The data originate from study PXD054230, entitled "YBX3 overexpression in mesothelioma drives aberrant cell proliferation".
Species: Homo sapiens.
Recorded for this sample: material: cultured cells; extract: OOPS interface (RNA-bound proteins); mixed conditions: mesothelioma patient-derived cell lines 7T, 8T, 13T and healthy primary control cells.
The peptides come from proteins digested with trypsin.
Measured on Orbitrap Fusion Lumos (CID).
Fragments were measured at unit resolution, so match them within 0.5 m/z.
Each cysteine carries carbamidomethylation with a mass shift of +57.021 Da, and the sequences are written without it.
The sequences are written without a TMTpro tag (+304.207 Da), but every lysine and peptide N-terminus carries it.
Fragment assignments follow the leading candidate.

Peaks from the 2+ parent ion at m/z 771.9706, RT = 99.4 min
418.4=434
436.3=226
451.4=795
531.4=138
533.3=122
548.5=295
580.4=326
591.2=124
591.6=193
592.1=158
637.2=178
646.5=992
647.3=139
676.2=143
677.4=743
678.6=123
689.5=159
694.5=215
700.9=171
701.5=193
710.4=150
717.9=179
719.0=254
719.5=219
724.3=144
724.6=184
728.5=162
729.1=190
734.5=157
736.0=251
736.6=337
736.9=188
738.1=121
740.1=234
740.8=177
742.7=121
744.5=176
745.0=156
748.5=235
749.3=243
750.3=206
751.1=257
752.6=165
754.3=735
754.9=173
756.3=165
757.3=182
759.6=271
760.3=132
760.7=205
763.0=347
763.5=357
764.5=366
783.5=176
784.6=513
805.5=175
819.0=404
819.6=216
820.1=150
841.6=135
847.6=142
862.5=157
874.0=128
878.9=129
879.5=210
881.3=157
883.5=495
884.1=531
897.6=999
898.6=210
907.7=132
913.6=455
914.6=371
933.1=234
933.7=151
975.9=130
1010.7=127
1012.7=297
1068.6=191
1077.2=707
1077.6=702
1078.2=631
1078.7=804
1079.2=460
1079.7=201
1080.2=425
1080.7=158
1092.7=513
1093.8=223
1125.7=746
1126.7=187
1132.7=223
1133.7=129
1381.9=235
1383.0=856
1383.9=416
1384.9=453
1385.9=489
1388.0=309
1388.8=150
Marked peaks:
451.4: y_1 +K
580.4: y_2 +E
784.6: y_4 +GF
897.6: y_5 +L
1012.7: y_6 +D
1125.7: y_7 +L
418.4: b_1 +I
531.4: b_2 +L
646.5: b_3 +D
759.6: b_4 +L
1092.7: b_7 +GFE
763.0: precursor-H2O 2+
647.3: b_3 isotope
898.6: y_5 isotope
1093.8: b_7 isotope
1126.7: y_7 isotope
Potential peptides:
#1 ILDLGFEK (98%)
Modified residues: only the fixed ones
Formula: C60[13C]14H121N11[15N]4O19
Error: -3.1 ppm
Cleavages seen: 6 of 7
From protein: ATP-dependent DNA helicase DDX31 (DDX31, Q9H8H2)
Residues: 393-400
Protein's organism: Homo sapiens